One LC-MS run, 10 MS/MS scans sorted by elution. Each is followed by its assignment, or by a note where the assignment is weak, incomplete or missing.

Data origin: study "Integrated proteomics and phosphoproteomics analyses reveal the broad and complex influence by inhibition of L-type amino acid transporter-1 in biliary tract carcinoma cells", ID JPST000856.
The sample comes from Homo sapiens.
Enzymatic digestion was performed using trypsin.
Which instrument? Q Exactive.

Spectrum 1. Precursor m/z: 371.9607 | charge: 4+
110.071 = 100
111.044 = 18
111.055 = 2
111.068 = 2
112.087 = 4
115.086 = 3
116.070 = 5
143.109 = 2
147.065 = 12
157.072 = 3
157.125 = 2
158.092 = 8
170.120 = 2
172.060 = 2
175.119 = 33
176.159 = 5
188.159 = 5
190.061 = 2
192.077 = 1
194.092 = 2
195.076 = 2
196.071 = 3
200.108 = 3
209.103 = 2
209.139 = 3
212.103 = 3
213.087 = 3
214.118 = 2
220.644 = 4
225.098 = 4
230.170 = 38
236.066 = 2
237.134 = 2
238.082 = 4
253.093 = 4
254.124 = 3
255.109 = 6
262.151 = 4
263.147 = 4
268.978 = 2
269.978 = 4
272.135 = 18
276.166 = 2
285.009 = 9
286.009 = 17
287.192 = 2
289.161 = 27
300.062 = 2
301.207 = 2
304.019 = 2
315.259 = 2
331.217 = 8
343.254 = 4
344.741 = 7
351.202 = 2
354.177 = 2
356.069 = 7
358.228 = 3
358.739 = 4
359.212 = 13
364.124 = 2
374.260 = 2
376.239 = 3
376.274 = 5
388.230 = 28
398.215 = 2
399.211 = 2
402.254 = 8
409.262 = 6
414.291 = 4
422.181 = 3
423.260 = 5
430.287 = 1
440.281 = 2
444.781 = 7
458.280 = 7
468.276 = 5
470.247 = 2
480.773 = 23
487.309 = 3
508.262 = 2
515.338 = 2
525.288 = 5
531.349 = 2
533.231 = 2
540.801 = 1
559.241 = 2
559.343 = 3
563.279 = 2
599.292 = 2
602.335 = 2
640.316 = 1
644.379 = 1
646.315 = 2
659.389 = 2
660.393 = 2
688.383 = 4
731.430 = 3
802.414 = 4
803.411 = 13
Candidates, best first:
1) [+229.1629]-EK[+229.1629]EDHVNR - almost certain, 99%
Formula: C57[13C]8H107N17[15N]2O20; Intensity explained: 55%; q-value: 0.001; Protein match: Hyaluronan mediated motility receptor (HMMR, O75330); Location: 299-306; Stretches of unproven order: none
Ions assigned: 110.071: imm H; 112.087: imm R-NH3; 158.092: y1-NH3; 175.119: y1; 209.139: internal HV-CO; 214.118: internal VN; 225.098: internal DH-CO; 230.170: cleaved tag; 237.134: internal HV; 253.093: internal DH; 263.147: y4^2; 272.135: y2-NH3; 289.161: y2; 331.217: a1; 358.739: b2^2; 359.212: b1; 388.230: y3; 423.260: b3^2; 480.773: b4^2; 487.309: internal K[+229.1629]E; 508.262: y4-NH3; 525.288: y4; 602.335: internal K[+229.1629]ED; 640.316: y5

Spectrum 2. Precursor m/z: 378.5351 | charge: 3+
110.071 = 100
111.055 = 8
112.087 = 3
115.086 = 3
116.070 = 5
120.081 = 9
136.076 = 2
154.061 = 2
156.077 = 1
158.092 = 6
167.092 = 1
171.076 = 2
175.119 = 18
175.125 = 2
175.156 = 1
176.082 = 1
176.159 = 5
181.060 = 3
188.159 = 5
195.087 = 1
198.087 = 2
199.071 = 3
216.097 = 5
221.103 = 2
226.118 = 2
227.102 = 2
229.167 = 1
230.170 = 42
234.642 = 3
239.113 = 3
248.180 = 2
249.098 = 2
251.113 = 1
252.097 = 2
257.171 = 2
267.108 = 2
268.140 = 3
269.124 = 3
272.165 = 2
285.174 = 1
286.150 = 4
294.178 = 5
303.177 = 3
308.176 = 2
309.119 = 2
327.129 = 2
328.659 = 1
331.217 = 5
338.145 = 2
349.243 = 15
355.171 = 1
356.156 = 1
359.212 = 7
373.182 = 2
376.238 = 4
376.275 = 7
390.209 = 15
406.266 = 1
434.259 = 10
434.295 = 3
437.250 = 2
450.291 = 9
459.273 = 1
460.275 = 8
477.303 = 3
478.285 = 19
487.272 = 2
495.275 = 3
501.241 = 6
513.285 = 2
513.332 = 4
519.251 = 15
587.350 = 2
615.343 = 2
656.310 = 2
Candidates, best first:
1) [+229.1629]-FTHESQR - almost certain, 98%
Formula: C46[13C]4H77N14[15N]O15; Intensity explained: 69%; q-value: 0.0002; Protein match: Delta(24)-sterol reductase (DHCR24, Q15392); Location: 255-261; Stretches of unproven order: F1-T2
Ions assigned: 110.071: imm H; 112.087: imm R-NH3; 120.081: imm F; 158.092: y1-NH3; 175.119: y1; 198.087: internal SQ-H2O; 216.097: internal SQ; 221.103: internal TH-H2O; 230.170: cleaved tag; 239.113: internal TH; 249.098: internal HE-H2O; 267.108: internal HE; 286.150: y2-NH3; 303.177: y2; 308.176: b3^2; 328.659: y5^2; 349.243: a1; 373.182: y3-NH3; 390.209: y3; 450.291: a2; 460.275: b2-H2O; 478.285: b2; 501.241: y4-H2O; 519.251: y4; 587.350: a3; 615.343: b3; 656.310: y5

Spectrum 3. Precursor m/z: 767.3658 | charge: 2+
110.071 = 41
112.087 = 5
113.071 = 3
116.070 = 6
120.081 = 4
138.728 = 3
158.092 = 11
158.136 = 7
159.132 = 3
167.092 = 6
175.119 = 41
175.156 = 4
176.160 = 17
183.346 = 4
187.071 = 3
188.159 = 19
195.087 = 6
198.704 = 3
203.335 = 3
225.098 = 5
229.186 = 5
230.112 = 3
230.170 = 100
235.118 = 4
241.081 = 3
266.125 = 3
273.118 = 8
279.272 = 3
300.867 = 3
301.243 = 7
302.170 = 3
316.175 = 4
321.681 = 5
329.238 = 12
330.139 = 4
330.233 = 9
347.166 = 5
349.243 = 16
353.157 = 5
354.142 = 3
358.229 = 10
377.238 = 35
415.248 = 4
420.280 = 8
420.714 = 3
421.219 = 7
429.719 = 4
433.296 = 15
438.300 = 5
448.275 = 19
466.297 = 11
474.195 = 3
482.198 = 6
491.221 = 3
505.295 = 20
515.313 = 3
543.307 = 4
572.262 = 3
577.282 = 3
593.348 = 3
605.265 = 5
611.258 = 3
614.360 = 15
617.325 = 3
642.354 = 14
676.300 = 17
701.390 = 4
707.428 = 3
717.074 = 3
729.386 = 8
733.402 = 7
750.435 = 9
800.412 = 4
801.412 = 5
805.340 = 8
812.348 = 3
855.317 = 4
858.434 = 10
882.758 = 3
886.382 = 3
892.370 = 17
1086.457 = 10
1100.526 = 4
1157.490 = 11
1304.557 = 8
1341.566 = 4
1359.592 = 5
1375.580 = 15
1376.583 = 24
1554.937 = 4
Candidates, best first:
1) [+229.1629]-FAGHSEAGGGSGDR - almost certain, 99%
Formula: C60[13C]4H97N20[15N]O23; Intensity explained: 59%; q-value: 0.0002; Protein match: Serine/threonine-protein kinase PAK 4 (PAK4, O96013); Location: 138-151; Stretches of unproven order: G12-D13
Ions assigned: 110.071: imm H; 112.087: imm R-NH3; 120.081: imm F; 158.092: y1-NH3; 167.092: internal GH-CO; 175.119: y1; 195.087: internal GH; 225.098: internal HS; 230.170: cleaved tag; 266.125: internal AGH; 273.118: y2-NH3; 330.139: y3-NH3; 347.166: y3; 349.243: a1; 353.157: internal AGHS; 354.142: internal HSE; 377.238: b1; 420.280: a2; 448.275: b2; 474.195: y5-NH3; 491.221: y5; 505.295: b3; 605.265: y7; 614.360: a4; 642.354: b4; 676.300: y8; 701.390: a5; 729.386: b5; 805.340: y9; 858.434: b6; 892.370: y10; 1086.457: y12; 1100.526: b10; 1157.490: y13

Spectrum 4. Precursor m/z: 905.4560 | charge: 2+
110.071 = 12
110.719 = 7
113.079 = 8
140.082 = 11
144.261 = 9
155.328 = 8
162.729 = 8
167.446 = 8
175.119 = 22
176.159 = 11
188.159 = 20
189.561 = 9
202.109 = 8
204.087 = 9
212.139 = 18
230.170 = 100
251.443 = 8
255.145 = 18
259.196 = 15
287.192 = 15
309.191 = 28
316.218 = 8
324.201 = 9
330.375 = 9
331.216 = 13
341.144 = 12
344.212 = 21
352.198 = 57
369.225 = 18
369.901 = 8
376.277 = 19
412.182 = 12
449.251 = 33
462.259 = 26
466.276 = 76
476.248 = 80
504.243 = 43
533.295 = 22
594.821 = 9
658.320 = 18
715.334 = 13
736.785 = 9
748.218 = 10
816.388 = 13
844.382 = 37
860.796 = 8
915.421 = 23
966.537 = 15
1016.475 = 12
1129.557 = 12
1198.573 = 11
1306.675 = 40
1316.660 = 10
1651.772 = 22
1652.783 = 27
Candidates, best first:
1) [+229.1629]-GGC[+57.0215]PGGEATLSQPPPR - almost certain, 99%
Formula: C73[13C]4H125N22[15N]O25S; Intensity explained: 65%; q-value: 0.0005; Protein match: Transcription factor BTF3 (BTF3, P20290); Location: 20-35; Stretches of unproven order: P4-G5, S11-Q12
Ions assigned: 175.119: y1; 230.170: cleaved tag; 255.145: y2-NH3; 259.196: a1; 287.192: b1; 316.218: a2; 341.144: internal PGGE; 344.212: b2; 352.198: y3-NH3; 369.225: y3; 412.182: internal PGGEA; 449.251: y4-NH3; 466.276: y4; 476.248: a3; 504.243: b3; 658.320: b5; 715.334: b6; 816.388: a7; 844.382: b7; 915.421: b8; 966.537: y9; 1016.475: b9; 1129.557: b10; 1198.573: b11-H2O; 1306.675: y13

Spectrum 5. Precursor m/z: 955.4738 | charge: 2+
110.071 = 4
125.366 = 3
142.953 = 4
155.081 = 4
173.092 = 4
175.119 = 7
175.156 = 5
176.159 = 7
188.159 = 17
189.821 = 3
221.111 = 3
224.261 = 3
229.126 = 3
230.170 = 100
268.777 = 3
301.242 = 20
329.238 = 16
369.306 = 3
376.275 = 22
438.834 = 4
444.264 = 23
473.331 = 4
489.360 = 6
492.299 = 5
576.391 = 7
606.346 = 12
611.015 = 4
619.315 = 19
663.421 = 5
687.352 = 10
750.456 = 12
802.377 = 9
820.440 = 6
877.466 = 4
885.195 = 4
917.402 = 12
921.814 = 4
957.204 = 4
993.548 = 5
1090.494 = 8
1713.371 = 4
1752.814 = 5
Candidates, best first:
1) [+229.1629]-VDQDDDQDSSSLK[+229.1629] - almost certain, 99%
Formula: C72[13C]8H130N18[15N]2O33; Intensity explained: 61%; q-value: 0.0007; Protein match: RING finger protein 214 (RNF214, Q8ND24); Location: 186-198; Stretches of unproven order: Q3-D4, Q7-D8
Ions assigned: 230.170: cleaved tag; 301.242: a1; 329.238: b1; 376.275: y1; 444.264: b2; 489.360: y2; 576.391: y3; 663.421: y4; 687.352: b4; 750.456: y5; 802.377: b5; 917.402: b6; 993.548: y7

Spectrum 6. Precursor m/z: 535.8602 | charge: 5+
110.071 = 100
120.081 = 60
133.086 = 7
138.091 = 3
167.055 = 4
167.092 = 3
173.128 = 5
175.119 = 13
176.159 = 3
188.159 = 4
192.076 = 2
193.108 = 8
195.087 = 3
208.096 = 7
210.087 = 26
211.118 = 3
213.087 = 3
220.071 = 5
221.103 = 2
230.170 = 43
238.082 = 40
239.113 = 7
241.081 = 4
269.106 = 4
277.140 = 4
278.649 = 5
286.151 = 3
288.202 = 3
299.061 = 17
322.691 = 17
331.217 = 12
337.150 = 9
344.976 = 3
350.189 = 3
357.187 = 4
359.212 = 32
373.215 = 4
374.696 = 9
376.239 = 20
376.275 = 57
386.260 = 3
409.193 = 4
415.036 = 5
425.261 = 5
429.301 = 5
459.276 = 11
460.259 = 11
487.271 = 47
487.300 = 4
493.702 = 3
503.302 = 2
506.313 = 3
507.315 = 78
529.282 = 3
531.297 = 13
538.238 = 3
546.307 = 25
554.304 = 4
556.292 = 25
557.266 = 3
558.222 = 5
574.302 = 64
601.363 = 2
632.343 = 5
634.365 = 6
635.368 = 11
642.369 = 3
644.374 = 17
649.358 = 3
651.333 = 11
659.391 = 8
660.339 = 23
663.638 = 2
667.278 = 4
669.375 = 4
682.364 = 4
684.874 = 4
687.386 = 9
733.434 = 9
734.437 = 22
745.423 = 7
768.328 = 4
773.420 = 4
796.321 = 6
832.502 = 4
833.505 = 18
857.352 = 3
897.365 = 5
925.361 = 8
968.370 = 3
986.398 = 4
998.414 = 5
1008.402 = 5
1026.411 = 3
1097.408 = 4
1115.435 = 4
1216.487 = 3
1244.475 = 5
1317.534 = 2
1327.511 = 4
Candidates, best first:
1) [+229.1629]-EQSIFGDHRDEEEETHMK[+229.1629] - almost certain, 99%
Formula: C107[13C]8H177N29[15N]2O40S; Intensity explained: 57%; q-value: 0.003; Protein match: Drebrin (DBN1, Q16643); Location: 253-270; Stretches of unproven order: F5-D7, H8-E14
Ions assigned: 110.071: imm H; 120.081: imm F; 211.118: internal TH-CO; 221.103: internal TH-H2O; 230.170: cleaved tag; 239.113: internal TH; 269.106: internal HM; 322.691: y3^2; 331.217: a1; 359.212: b1; 373.215: y4^2; 376.275: y1; 409.193: internal DHR; 459.276: a2; 487.271: b2; 507.315: y2; 538.238: internal HRDE; 546.307: a3; 556.292: b3-H2O; 557.266: y11^3; 574.302: b3; 644.374: y3; 659.391: a4; 663.638: y14^3; 669.375: b4-H2O; 687.386: b4; 745.423: y4

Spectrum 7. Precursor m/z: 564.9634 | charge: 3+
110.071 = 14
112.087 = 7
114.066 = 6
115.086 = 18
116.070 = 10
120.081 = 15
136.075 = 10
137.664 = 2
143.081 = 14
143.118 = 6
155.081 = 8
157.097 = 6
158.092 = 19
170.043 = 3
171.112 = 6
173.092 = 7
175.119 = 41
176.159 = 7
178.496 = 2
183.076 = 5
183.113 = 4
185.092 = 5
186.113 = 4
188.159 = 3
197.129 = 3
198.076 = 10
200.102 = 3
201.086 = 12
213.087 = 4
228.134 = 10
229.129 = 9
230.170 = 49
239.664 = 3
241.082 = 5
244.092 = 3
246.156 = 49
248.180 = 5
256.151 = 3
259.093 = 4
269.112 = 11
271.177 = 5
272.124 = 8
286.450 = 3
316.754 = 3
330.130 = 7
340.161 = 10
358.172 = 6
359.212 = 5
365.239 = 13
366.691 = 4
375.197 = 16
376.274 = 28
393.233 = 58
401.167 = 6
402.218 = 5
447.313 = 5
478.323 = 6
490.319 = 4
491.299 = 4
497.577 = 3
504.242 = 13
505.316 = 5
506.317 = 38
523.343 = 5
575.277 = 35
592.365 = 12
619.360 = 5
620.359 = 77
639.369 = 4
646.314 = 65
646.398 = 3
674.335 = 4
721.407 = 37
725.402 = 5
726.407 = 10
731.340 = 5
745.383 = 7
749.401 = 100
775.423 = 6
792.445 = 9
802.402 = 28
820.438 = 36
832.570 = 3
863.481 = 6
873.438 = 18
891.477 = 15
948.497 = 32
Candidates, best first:
1) [+229.1629]-YLNEAAGVAAEEAR - almost certain, 99%
Formula: C70[13C]4H118N19[15N]O25; Intensity explained: 78%; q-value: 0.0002; Protein match: 5'-3' exoribonuclease 1 (XRN1, Q8IZH2); Location: 369-382; Stretches of unproven order: none
Ions assigned: 112.087: imm R-NH3; 115.086: internal AA-CO; 136.075: imm Y; 143.081: internal AA; 143.118: internal VA-CO; 157.097: internal GV; 158.092: y1-NH3; 171.112: internal VA; 173.092: internal EA-CO; 175.119: y1; 183.076: internal EA-H2O; 200.102: internal AAG; 201.086: internal EA; 228.134: internal LN; 229.129: y2-NH3; 230.170: cleaved tag; 241.082: internal EE-H2O; 244.092: internal NE; 246.156: y2; 259.093: internal EE; 272.124: internal EAA; 330.130: internal AEE; 358.172: y3-NH3; 365.239: a1; 375.197: y3; 393.233: b1; 401.167: internal AAEE; 478.323: a2; 504.242: y4; 506.317: b2; 575.277: y5; 592.365: a3; 620.359: b3; 646.314: y6; 721.407: a4; 745.383: y7; 749.401: b4; 792.445: a5; 802.402: y8; 820.438: b5; 863.481: a6; 873.438: y9; 891.477: b6; 948.497: b7

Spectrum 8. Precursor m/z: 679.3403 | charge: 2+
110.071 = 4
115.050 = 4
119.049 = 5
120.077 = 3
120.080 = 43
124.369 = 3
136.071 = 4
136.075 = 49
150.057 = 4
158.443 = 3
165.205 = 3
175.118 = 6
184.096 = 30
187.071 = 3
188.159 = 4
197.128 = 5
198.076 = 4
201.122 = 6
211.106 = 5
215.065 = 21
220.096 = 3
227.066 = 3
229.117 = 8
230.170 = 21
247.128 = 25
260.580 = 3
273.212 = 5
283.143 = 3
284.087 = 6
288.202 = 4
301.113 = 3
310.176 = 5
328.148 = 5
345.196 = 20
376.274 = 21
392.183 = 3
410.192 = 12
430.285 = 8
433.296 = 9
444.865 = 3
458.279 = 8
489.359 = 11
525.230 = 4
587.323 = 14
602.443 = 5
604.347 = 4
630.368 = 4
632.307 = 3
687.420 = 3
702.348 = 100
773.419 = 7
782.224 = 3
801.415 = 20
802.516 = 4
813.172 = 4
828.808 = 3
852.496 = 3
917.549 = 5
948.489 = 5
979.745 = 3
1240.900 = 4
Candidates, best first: no peptide assigned

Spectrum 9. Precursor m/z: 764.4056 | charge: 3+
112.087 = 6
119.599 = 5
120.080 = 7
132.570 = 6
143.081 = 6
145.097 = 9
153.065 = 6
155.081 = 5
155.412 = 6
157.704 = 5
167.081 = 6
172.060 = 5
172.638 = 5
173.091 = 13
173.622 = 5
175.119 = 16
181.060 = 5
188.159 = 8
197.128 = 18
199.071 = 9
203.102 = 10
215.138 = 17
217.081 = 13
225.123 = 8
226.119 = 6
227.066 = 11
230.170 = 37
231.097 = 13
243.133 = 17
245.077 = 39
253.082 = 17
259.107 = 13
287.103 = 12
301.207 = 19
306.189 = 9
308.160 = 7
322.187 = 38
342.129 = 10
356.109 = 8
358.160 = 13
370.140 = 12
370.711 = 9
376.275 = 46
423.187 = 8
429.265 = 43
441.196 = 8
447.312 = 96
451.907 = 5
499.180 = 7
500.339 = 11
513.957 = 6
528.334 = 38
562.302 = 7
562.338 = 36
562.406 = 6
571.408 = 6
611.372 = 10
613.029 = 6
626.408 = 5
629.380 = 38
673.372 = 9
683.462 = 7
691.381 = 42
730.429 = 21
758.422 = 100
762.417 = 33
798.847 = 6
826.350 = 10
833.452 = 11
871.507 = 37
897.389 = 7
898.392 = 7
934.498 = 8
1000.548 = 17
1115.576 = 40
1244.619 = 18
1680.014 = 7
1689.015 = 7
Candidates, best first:
1) [+229.1629]-AQVTELEDELTAAEDAK[+229.1629] - almost certain, 99%
Formula: C92[13C]8H165N21[15N]2O37; Intensity explained: 72%; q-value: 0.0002; Protein match: Myosin-14 (MYH14, Q7Z406); Location: 1563-1579; Stretches of unproven order: none
Ions assigned: 143.081: internal AA; 145.097: internal TA-CO; 155.081: internal TA-H2O; 173.091: internal TA; 197.128: internal LT-H2O; 203.102: internal TE-CO; 215.138: internal LT; 217.081: internal ED-CO; 225.123: internal EL-H2O; 227.066: internal ED-H2O; 230.170: cleaved tag; 231.097: internal TE; 243.133: internal EL; 245.077: internal ED; 301.207: b1; 358.160: internal LED; 376.275: y1; 429.265: b2; 447.312: y2; 500.339: a3; 528.334: b3; 562.338: y3; 611.372: b4-H2O; 629.380: b4; 673.372: y4-H2O; 691.381: y4; 730.429: a5; 758.422: b5; 762.417: y5; 833.452: y6; 871.507: b6; 934.498: y7; 1000.548: b7; 1115.576: b8; 1244.619: b9

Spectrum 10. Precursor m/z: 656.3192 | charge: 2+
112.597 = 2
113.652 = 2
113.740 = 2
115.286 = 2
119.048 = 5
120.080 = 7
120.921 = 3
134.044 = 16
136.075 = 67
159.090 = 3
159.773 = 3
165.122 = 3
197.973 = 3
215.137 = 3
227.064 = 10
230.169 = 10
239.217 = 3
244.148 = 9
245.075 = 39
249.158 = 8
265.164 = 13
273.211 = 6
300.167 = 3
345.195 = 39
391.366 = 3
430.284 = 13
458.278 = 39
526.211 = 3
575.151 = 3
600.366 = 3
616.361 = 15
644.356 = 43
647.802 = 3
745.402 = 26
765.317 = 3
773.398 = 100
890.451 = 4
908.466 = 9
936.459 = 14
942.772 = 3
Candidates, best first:
1) [+229.1629]-DLWEYIED - almost certain, 99%
Formula: C58[13C]4H87N10[15N]O20; Intensity explained: 80%; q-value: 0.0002; Protein match: E3 ubiquitin-protein ligase ARIH1 (ARIH1, Q9Y4X5); Location: 550-557; Stretches of unproven order: I6-E7
Ions assigned: 134.044: y1; 136.075: imm Y; 159.090: imm W; 230.169: cleaved tag; 245.075: y2-H2O; 300.167: internal LW; 345.195: b1; 430.284: a2; 458.278: b2; 616.361: a3; 644.356: b3; 647.802: parent-NH3^2; 745.402: a4; 773.398: b4; 908.466: a5; 936.459: b5